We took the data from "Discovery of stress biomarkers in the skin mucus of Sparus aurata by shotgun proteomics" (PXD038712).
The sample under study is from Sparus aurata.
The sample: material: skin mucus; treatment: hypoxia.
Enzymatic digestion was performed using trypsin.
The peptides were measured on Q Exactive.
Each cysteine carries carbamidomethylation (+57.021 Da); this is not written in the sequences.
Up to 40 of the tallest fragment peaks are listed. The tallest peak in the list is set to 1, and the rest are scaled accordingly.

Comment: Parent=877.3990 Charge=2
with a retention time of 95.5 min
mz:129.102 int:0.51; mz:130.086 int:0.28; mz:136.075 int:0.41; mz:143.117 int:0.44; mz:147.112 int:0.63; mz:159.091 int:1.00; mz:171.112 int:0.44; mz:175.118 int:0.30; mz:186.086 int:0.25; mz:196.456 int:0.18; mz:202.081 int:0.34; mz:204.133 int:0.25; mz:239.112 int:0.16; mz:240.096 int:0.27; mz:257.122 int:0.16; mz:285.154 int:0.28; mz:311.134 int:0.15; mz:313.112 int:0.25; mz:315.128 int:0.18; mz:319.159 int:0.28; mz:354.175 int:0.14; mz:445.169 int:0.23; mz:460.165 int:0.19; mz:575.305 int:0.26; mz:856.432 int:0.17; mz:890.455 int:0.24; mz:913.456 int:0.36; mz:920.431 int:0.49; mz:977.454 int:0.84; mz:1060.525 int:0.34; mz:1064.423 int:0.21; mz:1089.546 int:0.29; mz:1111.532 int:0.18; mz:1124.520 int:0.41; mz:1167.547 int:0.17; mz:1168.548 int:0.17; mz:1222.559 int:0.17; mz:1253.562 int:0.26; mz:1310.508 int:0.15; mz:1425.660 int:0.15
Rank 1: AVNSEEFGPTM(+15.99)ADLEK
Reliability: secure
Formula: C74H116N18O29S; Calculated mass: 1752.7876 Da; Precursor mass error: -2.4 ppm; Intensity explained: 50%; Cleavages seen: 8 of 15; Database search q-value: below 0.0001; Protein match: Envoplakin a (evpla, A0A671YGU6); Taxon: Sparus aurata; Observed mass: 1752.783 Da; Residues whose order the peaks leave open: A1-V2, S4-E5, P9-M11, A12-E15
Assigned peaks: y1-H2O at 129.10; y1-NH3 at 130.09; a2 at 143.12; y1 at 147.11; b2 at 171.11; b3 at 285.15; b4-H2O at 354.18; internal NSEE at 460.17; y5 at 575.31; y8-CH4SO at 856.43; y9-CH4SO at 913.46; y8 at 920.43; y9 at 977.45; y10-CH4SO at 1060.53; y10 at 1124.52; y11 at 1253.56